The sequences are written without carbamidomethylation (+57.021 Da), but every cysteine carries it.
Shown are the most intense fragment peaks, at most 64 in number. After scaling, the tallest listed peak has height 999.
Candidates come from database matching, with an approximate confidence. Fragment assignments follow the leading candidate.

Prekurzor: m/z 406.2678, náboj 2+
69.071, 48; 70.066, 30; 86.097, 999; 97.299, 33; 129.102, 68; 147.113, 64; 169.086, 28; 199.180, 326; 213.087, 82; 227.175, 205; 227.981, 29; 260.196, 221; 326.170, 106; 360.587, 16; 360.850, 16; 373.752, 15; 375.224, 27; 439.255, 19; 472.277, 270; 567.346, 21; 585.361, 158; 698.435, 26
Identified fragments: 86.097 -> imm. L/I, 199.180 -> a(2), 472.277 -> y(4), 260.196 -> y(2), 227.175 -> b(2), 585.361 -> y(5), 326.170 -> int(IPD), 213.087 -> int(PD), 129.102 -> y(1)-H2O, 147.113 -> y(1), 70.066 -> imm. P, 375.224 -> y(3), 567.346 -> y(5)-H2O, 439.255 -> int(LIPD)
Interpretation: ILIPDLK (almost certain, 99%)
Modifications: none
Calculated monoisotopic mass: 810.5215 Da
Precursor mass error: -0.5 ppm
Bond coverage: 5 of 6
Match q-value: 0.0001
Source protein: Quinolinate synthase (nadA, B8H2F3)
Location: 118-124
Taxon: Caulobacter vibrioides

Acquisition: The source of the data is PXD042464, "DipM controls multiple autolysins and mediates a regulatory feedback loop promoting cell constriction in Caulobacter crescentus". The sample analysed here came from Caulobacter vibrioides. The sample: strain: NA1000 derivative; material: cells; extract: anti-FLAG co-immunoprecipitation after formaldehyde crosslinking. Protein digestion was performed with trypsin. Acquired on Q Exactive Plus with HCD.